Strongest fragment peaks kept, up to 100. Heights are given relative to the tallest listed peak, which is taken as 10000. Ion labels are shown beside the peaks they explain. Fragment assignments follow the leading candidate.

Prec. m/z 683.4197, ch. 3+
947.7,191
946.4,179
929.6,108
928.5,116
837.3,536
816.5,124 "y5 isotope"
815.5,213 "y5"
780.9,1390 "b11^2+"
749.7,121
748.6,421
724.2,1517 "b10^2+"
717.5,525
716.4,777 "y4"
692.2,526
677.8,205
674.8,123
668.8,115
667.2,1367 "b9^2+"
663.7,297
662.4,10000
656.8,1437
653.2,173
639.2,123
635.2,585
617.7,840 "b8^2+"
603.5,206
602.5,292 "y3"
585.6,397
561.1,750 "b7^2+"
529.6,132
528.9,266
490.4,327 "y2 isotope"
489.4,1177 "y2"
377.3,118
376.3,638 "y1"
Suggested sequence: [TMT6plex]-M[Oxidation]RPTFLEIVNLLK[TMT6plex] (very strong)
Mods: a TMT 6/10/11-plex tag on the N-terminus, oxidation on M1 and a TMT 6/10/11-plex tag on K13 | Molecular formula: C89[13C]8H164N20[15N]2O23S | Bond coverage: 6 of 12 | Protein match: Insulin receptor (INSR, P06213) | Location: 1279-1291 | Organism: Homo sapiens | Measured neutral mass: 2047.237 Da | Residues whose order the peaks leave open: M1-E7

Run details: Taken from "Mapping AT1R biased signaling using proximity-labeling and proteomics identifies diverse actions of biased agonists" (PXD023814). The sample is from Homo sapiens. Doxycycline-induced AT1R-APEX cells, biotin-phenol/H2O2 labeling, TCA precipitation, streptavidin enrichment, LysC/trypsin on-bead digestion, SL-TMT labeling and pooling, Sep-Pak C18; Orbitrap Fusion / Fusion Lumos LC-MS/MS. Sample details: material: cells (streptavidin-enriched proximity-labeled proteins); genotype: doxycycline-inducible AT1R-APEX overexpression; extract: biotin-streptavidin enrichment; method: TMT multiplexed labeling, Orbitrap. Proteolysis was carried out with trypsin. Fragmentation by CID. Fragment masses are of low resolution, good to about 0.5 m/z.